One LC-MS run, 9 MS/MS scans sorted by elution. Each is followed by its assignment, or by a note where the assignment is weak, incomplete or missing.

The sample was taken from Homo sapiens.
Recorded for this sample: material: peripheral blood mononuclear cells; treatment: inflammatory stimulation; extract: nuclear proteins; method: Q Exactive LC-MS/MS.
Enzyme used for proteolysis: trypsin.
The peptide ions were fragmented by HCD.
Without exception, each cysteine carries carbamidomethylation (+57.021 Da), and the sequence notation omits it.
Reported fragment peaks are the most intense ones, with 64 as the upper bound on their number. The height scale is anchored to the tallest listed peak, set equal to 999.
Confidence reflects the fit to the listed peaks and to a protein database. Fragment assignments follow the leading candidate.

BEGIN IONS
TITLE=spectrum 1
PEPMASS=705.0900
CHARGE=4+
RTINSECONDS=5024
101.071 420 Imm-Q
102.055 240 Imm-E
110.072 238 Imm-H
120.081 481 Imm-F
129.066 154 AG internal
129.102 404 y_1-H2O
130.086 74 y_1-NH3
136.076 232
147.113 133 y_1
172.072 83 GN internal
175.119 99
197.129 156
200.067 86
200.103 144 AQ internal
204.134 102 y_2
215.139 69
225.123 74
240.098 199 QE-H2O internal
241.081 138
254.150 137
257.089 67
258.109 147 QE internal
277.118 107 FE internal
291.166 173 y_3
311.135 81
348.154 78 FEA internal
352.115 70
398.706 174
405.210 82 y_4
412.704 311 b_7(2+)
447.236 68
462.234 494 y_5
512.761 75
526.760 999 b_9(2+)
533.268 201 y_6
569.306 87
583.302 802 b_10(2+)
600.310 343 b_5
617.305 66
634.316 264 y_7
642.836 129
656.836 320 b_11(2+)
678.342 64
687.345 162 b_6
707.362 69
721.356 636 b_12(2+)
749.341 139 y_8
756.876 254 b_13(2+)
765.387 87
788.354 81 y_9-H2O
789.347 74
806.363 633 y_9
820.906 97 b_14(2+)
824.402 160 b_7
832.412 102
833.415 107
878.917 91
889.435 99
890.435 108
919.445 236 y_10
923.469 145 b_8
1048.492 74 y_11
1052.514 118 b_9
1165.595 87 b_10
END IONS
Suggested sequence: TRQVDSHVELFEAQQELGDTAGNSGK with an M+1 precursor
Reliability: 70%
Alternative assignments: TRQVDSHVELFEAQQ(deam)ELGDTAGNSGK [20%]
Species: Homo sapiens

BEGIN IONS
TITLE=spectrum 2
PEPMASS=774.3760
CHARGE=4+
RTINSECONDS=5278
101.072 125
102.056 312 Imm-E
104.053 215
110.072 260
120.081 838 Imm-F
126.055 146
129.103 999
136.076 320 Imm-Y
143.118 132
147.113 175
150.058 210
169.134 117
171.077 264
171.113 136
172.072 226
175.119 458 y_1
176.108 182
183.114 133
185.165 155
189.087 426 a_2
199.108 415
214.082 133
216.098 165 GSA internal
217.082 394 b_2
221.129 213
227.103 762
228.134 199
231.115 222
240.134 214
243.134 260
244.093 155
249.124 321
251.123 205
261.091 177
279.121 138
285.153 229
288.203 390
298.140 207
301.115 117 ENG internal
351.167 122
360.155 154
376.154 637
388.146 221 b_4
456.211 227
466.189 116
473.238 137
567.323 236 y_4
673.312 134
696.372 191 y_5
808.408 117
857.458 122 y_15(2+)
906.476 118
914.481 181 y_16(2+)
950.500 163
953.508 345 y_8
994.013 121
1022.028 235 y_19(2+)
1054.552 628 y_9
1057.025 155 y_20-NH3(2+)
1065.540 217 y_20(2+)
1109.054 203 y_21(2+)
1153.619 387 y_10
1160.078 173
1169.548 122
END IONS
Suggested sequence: SENGLEFTSSGSANTETTKVTGSLETKYR
Reliability: 90%
Species: Homo sapiens | Order not fixed by the main ion series: S1-E2, N3-G4, L5-T8, G11-A13, T15-K19, G22-L24, T26-Y28

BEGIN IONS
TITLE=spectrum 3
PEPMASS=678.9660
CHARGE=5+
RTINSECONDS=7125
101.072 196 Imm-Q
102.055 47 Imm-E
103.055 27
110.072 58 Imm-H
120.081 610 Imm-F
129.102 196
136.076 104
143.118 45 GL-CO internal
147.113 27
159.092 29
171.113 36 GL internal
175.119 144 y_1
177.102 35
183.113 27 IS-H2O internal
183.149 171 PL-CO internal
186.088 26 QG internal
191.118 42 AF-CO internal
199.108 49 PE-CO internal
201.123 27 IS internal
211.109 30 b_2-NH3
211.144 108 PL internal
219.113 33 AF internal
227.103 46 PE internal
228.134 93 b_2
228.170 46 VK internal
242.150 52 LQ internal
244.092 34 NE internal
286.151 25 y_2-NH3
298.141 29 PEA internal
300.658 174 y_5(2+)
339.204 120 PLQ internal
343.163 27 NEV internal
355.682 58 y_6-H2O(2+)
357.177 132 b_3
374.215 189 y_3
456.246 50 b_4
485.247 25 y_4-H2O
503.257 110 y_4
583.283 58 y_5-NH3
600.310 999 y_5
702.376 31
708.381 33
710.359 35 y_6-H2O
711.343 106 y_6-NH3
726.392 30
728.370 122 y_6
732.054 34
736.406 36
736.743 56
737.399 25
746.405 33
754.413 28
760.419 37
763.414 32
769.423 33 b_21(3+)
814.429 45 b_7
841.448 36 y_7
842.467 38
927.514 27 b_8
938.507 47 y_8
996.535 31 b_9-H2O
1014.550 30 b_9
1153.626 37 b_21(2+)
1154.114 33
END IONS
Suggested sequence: INEVKTEISVESKHQTLQGLAFPLQPEAQR
Reliability: 90%
Species: Homo sapiens | Order not fixed by the main ion series: I1-N2, K5-E7, V10-A21, A28-Q29

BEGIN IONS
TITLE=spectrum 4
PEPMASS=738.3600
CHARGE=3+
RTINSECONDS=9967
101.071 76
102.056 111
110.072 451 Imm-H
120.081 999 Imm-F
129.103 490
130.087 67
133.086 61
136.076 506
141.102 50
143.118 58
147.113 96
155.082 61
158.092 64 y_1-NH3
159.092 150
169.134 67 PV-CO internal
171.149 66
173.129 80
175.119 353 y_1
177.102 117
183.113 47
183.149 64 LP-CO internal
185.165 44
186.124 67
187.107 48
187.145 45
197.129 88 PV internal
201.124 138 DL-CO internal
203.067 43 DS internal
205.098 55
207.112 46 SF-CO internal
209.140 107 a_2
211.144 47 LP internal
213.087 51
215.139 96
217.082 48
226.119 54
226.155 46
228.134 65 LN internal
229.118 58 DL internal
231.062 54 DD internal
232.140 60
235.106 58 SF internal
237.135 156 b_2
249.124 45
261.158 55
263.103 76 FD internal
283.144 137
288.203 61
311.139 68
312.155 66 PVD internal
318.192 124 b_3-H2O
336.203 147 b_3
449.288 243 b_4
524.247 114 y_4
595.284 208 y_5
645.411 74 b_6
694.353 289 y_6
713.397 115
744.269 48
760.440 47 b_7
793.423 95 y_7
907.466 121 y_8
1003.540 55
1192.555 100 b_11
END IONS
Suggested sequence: HVVLPVDDDSDLNVVASFDR with an M+1 precursor
Reliability: 70%
Alternative assignments: HVVLPVDDDSDLN(deam)VVASFDR [15%]
Species: Homo sapiens

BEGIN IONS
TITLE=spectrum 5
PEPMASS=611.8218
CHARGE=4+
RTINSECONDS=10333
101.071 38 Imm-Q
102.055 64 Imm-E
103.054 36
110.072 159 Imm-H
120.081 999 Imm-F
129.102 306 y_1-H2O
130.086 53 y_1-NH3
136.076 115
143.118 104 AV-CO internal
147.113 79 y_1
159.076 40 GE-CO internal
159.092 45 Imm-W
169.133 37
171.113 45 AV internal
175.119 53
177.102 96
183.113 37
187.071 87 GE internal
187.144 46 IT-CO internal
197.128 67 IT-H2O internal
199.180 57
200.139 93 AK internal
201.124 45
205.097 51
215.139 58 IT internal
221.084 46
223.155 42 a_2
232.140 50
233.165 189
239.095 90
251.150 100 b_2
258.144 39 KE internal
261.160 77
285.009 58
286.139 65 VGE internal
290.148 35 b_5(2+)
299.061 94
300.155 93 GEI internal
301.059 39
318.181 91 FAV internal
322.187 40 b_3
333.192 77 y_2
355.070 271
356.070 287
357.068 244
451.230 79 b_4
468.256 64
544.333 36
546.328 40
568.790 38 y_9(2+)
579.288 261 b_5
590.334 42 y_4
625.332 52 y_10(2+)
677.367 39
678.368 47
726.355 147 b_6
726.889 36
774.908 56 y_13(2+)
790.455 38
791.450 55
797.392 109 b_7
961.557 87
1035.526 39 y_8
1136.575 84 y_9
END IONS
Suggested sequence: HLAEQFAVGEIITDMAKKEWK
Reliability: 99%
Species: Homo sapiens | Order not fixed by the main ion series: H1-L2, G9-I11, D14-K17, K18-E19

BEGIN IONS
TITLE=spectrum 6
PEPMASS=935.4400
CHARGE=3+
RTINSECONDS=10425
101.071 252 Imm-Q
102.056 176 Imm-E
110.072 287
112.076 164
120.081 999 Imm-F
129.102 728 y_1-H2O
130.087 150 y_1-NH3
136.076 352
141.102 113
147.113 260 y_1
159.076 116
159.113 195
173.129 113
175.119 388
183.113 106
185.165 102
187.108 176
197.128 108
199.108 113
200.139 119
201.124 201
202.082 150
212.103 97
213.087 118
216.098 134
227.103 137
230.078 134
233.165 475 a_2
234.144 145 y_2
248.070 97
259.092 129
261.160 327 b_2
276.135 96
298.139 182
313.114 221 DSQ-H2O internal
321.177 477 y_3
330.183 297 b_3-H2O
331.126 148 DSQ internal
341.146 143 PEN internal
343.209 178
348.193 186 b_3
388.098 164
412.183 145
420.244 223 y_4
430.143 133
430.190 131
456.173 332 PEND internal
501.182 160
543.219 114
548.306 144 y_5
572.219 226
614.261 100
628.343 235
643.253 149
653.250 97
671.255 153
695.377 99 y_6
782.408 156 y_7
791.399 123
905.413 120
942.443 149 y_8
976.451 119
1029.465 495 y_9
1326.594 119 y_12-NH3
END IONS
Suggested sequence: FLSVETPENDSQLSNISCSFQVSSK with an M+1 precursor
Reliability: 70%
Alternative assignments: FLSVETPENDSQ(deam)LSNISCSFQVSSK [5%]; FLSVETPEN(deam)DSQLSNISCSFQVSSK [5%]
Species: Homo sapiens

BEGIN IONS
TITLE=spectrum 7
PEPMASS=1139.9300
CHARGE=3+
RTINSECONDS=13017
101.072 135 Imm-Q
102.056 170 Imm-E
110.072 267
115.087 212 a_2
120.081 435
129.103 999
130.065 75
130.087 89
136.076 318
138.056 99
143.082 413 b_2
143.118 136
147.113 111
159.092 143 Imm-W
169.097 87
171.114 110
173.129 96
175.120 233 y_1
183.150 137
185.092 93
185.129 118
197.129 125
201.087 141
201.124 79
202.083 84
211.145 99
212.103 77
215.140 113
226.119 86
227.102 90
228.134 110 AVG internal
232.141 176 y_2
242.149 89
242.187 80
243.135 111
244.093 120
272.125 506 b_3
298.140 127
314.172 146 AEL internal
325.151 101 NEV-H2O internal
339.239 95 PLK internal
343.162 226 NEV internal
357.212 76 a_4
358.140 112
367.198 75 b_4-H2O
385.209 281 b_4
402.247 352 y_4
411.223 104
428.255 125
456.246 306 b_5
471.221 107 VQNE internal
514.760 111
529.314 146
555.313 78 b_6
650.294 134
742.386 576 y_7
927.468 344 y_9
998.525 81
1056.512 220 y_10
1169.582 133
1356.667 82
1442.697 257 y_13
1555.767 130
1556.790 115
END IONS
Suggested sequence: AAELAVQNEVGLVDNPLKISWLEGQPQDAVGR with an M+1 precursor
Reliability: 50%
Alternative assignments: AAELAVQN(deam)EVGLVDNPLKISWLEGQPQDAVGR [20%]; AAELAVQ(deam)NEVGLVDNPLKISWLEGQPQDAVGR [10%]; AAELAVQNEVGLVDN(deam)PLKISWLEGQPQDAVGR [10%]
Species: Homo sapiens

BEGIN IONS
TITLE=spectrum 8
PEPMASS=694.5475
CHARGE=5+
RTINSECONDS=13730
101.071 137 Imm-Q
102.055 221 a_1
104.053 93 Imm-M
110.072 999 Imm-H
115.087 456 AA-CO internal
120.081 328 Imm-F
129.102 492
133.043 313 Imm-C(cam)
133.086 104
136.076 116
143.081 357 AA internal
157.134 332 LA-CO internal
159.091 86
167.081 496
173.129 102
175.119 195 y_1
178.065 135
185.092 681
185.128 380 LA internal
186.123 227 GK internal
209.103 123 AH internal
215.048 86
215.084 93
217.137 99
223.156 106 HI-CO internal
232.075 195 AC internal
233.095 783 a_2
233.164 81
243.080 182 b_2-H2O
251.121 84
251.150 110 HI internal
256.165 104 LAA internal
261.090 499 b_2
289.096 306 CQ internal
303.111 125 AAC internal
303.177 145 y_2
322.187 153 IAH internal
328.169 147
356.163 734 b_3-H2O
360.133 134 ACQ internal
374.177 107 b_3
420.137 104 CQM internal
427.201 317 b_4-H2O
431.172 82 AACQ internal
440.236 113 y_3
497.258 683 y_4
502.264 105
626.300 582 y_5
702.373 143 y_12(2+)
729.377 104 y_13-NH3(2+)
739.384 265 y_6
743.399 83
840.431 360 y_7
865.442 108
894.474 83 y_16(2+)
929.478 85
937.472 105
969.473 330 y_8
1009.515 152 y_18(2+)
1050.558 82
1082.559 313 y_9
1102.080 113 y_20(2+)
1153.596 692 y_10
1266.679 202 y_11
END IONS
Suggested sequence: EMLAAACQMFLGKTEAEIAHIALETLEGHQR
Reliability: 99%
Species: Homo sapiens | Order not fixed by the main ion series: E1-M2, A4-L11, G12-K13, T14-E15, A16-A19

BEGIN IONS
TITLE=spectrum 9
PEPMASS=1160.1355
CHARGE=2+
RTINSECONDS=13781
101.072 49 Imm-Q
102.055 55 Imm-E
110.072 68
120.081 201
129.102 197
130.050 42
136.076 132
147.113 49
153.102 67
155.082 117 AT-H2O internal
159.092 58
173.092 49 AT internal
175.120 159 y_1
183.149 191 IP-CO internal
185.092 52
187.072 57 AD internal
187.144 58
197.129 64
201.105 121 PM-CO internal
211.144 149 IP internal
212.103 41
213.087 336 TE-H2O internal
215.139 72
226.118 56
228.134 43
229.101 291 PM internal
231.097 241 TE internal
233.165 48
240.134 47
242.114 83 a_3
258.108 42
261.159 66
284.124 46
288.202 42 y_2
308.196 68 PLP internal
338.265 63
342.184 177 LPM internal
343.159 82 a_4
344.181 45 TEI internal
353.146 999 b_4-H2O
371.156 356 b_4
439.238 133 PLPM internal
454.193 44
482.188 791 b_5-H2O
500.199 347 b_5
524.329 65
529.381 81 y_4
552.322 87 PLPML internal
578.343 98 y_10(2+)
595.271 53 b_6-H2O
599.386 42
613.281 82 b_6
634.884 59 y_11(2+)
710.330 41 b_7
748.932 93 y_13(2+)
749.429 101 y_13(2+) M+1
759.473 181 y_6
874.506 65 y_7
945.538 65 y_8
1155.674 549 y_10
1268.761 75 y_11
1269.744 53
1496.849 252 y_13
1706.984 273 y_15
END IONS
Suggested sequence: (pyro)-QSATEIPLPMLPLADTEKLIR
Reliability: 99%
Species: Homo sapiens | Order not fixed by the main ion series: Q1-T4, P9-M10, P12-L13, T16-E17, K18-L19